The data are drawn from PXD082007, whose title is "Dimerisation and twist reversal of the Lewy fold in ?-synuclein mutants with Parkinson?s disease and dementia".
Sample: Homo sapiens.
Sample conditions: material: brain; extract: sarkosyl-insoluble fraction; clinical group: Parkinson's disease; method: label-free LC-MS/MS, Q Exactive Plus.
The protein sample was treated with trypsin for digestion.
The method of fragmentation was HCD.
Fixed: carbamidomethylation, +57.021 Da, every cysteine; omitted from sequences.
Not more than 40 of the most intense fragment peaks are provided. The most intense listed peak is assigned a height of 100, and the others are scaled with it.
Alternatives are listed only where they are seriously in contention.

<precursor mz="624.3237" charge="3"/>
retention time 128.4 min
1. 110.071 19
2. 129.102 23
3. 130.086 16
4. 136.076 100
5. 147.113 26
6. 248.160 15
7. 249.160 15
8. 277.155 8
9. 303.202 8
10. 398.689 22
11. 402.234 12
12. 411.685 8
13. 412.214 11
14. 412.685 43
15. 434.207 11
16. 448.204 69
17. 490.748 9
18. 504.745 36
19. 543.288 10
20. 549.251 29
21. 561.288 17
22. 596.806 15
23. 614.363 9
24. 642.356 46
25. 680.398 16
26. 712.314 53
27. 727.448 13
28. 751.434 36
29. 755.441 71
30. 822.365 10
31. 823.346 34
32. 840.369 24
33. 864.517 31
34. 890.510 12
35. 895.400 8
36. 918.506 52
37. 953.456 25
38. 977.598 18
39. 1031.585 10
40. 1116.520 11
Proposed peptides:
1. ERSLGVLYLQYGDETK, 99%
PTMs: none; Elemental formula: C83H131N21O28; Monoisotopic mass: 1869.9472 Da; Explained intensity: 62%; From protein: Sickle tail protein homolog (KIAA1217, Q5T5P2); Location: 181-196; Observed mass: 1869.949 Da
Peak annotations: 129.102 -> y1-H2O | 130.086 -> y1-NH3 | 136.076 -> imm. Y | 147.113 -> y1 | 248.160 -> y2 | 249.160 -> LY-CO internal | 277.155 -> LY internal | 411.685 -> y7-H2O²⁺ | 543.288 -> b5 | 549.251 -> y5 | 614.363 -> a6 | 642.356 -> b6 | 712.314 -> y6 | 727.448 -> a7 | 755.441 -> b7 | 822.365 -> y7-H2O | 823.346 -> y7-NH3 | 840.369 -> y7 | 890.510 -> a8 | 918.506 -> b8 | 953.456 -> y8 | 1031.585 -> b9 | 1116.520 -> y9